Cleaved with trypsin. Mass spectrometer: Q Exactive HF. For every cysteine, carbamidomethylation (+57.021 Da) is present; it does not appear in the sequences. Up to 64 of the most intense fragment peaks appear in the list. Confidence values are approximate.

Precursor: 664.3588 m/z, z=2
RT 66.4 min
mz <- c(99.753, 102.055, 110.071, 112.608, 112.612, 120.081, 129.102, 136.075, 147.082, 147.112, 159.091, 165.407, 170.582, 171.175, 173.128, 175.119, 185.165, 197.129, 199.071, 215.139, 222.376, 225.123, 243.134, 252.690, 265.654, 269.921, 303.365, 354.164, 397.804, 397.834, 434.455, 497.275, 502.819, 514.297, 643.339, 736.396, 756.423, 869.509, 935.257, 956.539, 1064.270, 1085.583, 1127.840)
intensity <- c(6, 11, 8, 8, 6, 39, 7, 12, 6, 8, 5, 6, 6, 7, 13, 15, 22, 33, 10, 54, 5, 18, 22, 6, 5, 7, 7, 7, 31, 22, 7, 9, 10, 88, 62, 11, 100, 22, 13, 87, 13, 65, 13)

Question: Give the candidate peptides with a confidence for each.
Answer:
1. ELESLLEPLER | 0.99

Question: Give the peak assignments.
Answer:
  102.055 a1
  175.119 y1
  215.139 a2
  225.123 b2-H2O
  243.134 b2
  354.164 b3-H2O
  497.275 y4-NH3
  514.297 y4
  643.339 y5
  756.423 y6
  869.509 y7
  956.539 y8
  1085.583 y9